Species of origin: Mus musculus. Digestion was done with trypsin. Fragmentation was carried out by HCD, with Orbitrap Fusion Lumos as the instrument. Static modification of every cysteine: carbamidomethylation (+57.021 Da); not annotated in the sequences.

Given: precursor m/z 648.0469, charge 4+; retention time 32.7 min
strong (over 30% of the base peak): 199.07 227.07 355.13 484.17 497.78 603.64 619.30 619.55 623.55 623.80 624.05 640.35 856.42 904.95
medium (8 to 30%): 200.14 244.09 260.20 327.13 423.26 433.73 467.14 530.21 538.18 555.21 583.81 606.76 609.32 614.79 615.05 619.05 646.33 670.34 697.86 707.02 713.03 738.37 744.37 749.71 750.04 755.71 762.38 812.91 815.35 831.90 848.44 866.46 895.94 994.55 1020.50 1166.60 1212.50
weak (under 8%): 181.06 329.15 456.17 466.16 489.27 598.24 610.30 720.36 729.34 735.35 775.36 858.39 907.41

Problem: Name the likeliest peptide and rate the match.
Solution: (+42.01)-S(+79.97)DQEAKPSTEDLGDKKEGEYIK (confidence 99%)

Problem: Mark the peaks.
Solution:
int(AK) 200.14
b2-H3PO4 227.07
int(DQ) 244.09
y2 260.20
int(QEA) 329.15
b3-H3PO4 355.13
y3 423.26
y7++ 433.73
b4-H3PO4 484.17
y8-NH3++ 489.27
y8++ 497.78
int(PSTED) 530.21
b5-H3PO4 555.21
y10++ 583.81
y16+++ 603.64
b11-H3PO4++ 606.76
y5 609.32
p-H3PO4++++ 623.55
p-H3PO4++++ isotope 623.80
p-H3PO4++++ 2nd isotope 624.05
y11++ 640.35
y17+++ 646.33
y12++ 697.86
y19+++ 713.03
y6-H2O 720.36
y6 738.37
y20+++ 755.71
y13++ 762.38
y14++ 812.91
y7-H2O 848.44
y15++ 856.42
y7 866.46
y16-H2O++ 895.94
y16++ 904.95
y8 994.55
y10 1166.60
b11-H3PO4 1212.50

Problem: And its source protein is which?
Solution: Small ubiquitin-related modifier 1 (Sumo1, P63166), residues 2 to 23 (not unique: other genes encoding it, 1).

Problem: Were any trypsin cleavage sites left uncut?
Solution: 2 missed: after K15 and K16.